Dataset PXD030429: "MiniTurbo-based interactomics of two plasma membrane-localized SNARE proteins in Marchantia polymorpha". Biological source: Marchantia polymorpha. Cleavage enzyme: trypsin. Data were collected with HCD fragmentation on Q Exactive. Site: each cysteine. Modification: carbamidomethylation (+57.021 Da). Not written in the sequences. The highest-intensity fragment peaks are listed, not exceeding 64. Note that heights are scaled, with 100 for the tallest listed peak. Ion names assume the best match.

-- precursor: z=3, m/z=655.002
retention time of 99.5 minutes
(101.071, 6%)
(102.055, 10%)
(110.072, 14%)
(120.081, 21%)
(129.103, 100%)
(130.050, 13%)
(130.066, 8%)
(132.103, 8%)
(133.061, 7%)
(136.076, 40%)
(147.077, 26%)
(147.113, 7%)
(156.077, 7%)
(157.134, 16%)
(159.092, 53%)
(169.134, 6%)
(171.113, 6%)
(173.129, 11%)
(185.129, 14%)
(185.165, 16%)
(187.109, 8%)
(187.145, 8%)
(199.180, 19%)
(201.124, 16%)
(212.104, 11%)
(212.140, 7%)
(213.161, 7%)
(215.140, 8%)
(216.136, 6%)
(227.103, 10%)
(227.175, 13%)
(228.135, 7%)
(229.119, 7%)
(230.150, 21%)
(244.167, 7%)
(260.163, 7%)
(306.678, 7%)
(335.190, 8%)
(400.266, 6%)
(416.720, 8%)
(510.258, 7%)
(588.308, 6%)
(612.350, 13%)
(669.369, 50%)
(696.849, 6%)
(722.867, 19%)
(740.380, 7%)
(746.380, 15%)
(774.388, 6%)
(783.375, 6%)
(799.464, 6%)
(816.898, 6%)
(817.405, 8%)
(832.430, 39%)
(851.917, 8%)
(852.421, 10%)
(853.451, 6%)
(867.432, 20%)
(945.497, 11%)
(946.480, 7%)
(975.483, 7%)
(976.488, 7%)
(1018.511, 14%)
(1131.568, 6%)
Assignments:
y1 147.113
y2 244.167
y3 400.266
y5 612.350
y5²⁺ 306.678
y6 669.369
y6²⁺ 335.190
y7 832.430
y7²⁺ 416.720
y8 1018.511
y12²⁺ 722.867
y14²⁺ 816.898
y15²⁺ 867.432
b2 230.150
b9 945.497
b10 1131.568
y1-H2O 129.103
b2-H2O 212.140
b15-NH3²⁺ 851.917
int(SI-CO) 173.129
int(SI) 201.124
int(PE) 227.103
immonium E 102.055
immonium Y 136.076
immonium W 159.092
y14²⁺ M+1 817.405
b15-NH3²⁺ M+1 852.421
Best candidate: TKTSTPESIWYGPDRPK
Confidence in the match: secure
Elemental formula: C88H135N23O28; Share of listed intensity explained: 59%; Neutral mass: 1961.984 Da